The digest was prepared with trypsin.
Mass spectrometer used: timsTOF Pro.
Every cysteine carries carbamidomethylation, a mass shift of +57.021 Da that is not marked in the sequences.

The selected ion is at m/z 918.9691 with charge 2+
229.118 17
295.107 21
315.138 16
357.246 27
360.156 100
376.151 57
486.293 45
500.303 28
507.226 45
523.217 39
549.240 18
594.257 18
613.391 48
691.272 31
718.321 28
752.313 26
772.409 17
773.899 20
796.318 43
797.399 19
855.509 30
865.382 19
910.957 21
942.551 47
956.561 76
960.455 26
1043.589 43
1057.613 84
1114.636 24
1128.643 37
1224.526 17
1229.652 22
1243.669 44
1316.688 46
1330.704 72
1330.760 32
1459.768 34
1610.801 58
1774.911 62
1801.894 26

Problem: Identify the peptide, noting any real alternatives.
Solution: DLMFSDSITDLIELPK (firm, 99%)

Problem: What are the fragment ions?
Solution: y3 357.25, y4 486.29, y10 1128.64, y11 1243.67, y12 1330.70, b2 229.12, b3 360.16, b4 507.23, b5 594.26, b7 796.32, y13-H2O 1459.77, b6-H2O 691.27